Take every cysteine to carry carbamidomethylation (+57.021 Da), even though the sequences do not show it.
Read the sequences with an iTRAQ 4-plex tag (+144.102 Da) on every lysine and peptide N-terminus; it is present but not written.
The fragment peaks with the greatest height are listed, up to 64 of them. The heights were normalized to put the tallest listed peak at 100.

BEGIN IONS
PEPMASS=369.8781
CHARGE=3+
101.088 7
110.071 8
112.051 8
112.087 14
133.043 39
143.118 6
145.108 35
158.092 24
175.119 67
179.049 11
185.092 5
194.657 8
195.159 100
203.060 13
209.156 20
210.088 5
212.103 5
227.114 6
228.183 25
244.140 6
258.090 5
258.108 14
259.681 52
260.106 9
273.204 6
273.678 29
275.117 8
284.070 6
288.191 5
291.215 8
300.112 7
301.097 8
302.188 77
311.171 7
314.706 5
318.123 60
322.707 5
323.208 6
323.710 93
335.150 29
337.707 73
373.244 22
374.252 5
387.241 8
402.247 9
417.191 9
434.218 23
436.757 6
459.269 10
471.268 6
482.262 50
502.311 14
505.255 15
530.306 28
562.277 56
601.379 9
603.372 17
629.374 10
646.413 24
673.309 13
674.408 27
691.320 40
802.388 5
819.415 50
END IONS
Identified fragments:
175.12,y1
335.15,y2
434.22,y3
505.26,y4
562.28,y5
691.32,y6
209.16,b1 2+
273.68,b2 2+
603.37,b3
302.19,b3 2+
674.41,b4
337.71,b4 2+
387.24,b5 2+
158.09,y1-NH3
318.12,y2-NH3
417.19,y3-NH3
673.31,y6-H2O
646.41,a4
258.11,internal-EGA
260.11,internal-VC
112.09,immonium R-NH3
133.04,immonium C(cam)
145.11,intact tag
Proposed sequence: KEGAVCR (prob. 99%)
Calculated mass: 1106.6110 Da; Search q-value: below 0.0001; Precursor neutral mass: 1106.612 Da; Residues the ladder does not order: none

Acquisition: Organism of origin: Mus musculus. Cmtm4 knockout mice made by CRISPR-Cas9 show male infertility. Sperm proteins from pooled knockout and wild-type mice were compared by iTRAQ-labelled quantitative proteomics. Conditions of this sample: material: sperm; itraq mix: Cmtm4 knockout and wild type. Enzyme used for proteolysis: trypsin. Acquisition was done on Q Exactive.